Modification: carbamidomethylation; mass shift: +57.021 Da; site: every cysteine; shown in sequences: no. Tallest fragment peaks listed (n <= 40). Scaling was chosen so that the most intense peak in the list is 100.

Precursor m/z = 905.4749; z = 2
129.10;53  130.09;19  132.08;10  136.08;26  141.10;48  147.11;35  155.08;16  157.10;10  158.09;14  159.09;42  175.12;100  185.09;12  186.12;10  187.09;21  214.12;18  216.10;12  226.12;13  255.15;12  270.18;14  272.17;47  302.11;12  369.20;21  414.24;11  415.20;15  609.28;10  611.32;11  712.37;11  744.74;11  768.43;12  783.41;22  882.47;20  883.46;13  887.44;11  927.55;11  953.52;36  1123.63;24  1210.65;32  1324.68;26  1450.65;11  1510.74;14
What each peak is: {"y1-NH3": 158.09, "imm. W": 159.09, "y1": 175.12, "a2": 272.17, "int WD": 302.11, "y3": 369.20, "b3": 415.20, "y5": 611.32, "y6": 712.37, "y7": 783.41, "y8": 882.47, "y9": 953.52, "y11": 1123.63, "y12": 1210.65, "y13": 1324.68, "y15": 1510.74}
Peptide matches: {"LWDANSGLAVATLEGHR": "99%"}
PTMs: none; Calculated monoisotopic mass: 1808.9169 Da; Backbone bonds with an ion: 12 of 16; Source protein: EF-hand domain-containing protein (CHLRE_05g242200v5, A0A2K3DSF6); Taxon: Chlamydomonas reinhardtii; Order not shown by the fragments: L1-W2, G7-L8, L13-E14, G15-H16

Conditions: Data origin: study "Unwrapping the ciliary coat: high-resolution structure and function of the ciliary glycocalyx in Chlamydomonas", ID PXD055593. Sample source (organism): Chlamydomonas reinhardtii. The sample: strain: M32; genotype: wild type; material: isolated cilia. Proteins were cut into peptides with trypsin. Note that the data were acquired on Q Exactive HF with HCD fragmentation.